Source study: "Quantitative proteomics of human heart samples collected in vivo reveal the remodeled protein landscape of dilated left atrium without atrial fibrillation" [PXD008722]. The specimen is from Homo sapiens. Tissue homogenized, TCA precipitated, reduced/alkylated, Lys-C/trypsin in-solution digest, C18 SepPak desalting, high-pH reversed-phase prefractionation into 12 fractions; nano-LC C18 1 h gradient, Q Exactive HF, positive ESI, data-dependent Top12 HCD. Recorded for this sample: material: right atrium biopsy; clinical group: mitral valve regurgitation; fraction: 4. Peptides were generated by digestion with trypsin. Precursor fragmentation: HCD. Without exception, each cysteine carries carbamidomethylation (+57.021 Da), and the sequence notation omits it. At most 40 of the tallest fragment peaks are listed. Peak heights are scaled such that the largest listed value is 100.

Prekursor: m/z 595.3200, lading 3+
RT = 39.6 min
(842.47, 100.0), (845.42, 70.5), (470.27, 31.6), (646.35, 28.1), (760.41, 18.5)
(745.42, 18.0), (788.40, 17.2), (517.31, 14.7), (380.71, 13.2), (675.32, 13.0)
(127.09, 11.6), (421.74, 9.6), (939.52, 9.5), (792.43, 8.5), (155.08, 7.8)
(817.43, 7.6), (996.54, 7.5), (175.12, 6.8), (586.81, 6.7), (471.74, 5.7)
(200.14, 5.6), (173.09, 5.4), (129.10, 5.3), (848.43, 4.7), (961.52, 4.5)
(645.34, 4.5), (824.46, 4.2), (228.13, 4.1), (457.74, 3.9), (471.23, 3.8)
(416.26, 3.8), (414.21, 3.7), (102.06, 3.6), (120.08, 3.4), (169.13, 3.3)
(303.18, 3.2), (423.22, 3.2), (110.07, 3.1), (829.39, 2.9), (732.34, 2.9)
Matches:
1. AENRFGIGPPVETIQR, probability 0.99
Elemental formula: C78H126N24O24
Intensity explained: 87%
Cleavages seen: 12 of 15
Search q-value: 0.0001
Protein: Titin (TTN, Q8WZ42)
Protein positions: 16914-16929
Taxon: Homo sapiens
Measured neutral mass: 1782.938 Da
Order not shown by the fragments: A1-E2, N3-R4, F5-G6
Peak identities: y1 = 175.12, y2 = 303.18, y3 = 416.26, y4 = 517.31, y5 = 646.35, y6 = 745.42, y7 = 842.47, y7^2 = 421.74, y8 = 939.52, y8^2 = 470.27, y9 = 996.54, y14^2 = 792.43, b4 = 471.23, b6 = 675.32, b7 = 788.40, b8 = 845.42, b8^2 = 423.22, b9^2 = 471.74, y7-18 = 824.46, b8-18^2 = 414.21, a2 = 173.09, a7 = 760.41, a8 = 817.43, int(GP-28) = 127.09, int(GP) = 155.08, int(GIG) = 228.13, imm E = 102.06, imm F = 120.08